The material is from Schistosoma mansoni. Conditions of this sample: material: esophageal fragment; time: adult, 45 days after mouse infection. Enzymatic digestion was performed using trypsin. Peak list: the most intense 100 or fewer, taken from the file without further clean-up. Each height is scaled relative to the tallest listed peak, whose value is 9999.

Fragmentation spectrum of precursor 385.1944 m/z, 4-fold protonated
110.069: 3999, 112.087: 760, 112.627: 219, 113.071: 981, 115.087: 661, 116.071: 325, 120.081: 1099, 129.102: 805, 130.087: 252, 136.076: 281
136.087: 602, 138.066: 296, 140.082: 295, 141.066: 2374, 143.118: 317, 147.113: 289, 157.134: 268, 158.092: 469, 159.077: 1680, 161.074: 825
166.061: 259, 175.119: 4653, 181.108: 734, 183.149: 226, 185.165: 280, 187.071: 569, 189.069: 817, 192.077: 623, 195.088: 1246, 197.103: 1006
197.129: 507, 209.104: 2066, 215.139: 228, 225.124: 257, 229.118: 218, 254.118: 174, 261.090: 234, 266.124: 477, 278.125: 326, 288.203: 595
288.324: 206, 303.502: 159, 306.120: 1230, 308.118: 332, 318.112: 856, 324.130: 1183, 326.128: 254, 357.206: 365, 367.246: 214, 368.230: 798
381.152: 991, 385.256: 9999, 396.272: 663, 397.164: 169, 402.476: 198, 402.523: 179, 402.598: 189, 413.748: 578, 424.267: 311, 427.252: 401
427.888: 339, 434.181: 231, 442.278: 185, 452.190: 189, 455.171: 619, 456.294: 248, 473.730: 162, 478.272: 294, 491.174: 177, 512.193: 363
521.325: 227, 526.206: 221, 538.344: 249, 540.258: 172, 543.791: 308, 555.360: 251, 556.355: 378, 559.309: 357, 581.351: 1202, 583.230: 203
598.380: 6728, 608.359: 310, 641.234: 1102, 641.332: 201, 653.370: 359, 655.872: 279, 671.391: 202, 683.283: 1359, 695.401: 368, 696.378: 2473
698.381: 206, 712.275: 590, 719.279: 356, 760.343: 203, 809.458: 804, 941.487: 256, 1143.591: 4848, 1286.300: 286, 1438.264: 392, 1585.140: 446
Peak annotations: 112.09 -> immonium R-NH3; 158.09 -> y1-NH3; 159.08 -> a2; 161.07 -> internal GM-CO; 175.12 -> y1; 181.11 -> internal AH-CO; 187.07 -> b2; 189.07 -> internal GM; 195.09 -> internal HG; 209.10 -> internal AH; 229.12 -> internal ID; 261.09 -> internal ME; 266.12 -> internal AHG; 288.20 -> y2; 318.11 -> internal GME; 324.13 -> internal DAH; 326.13 -> internal HGM; 357.21 -> y6++; 367.25 -> y3-H2O; 368.23 -> y3-NH3; 381.15 -> internal DAHG; 397.16 -> internal AHGM; 413.75 -> y7++; 424.27 -> internal GRPI; 434.18 -> b5-H2O; 452.19 -> b5; 455.17 -> internal HGME; 478.27 -> y8++; 543.79 -> y9++; 581.35 -> y5-NH3; 583.23 -> b6; 598.38 -> y5; 695.40 -> y6-H2O; 696.38 -> y6-NH3; 712.28 -> b7; 809.46 -> y7-NH3; 1143.59 -> y10
Sequence: ADAHGMEIDGRPIR
Confidence: confident
Elemental formula: C63H104N22O21S | Calculated mass: 1536.7467 Da | Explained intensity: 50% | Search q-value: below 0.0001 | Order taken from the database: A1-D2, A3-H4, G10-P12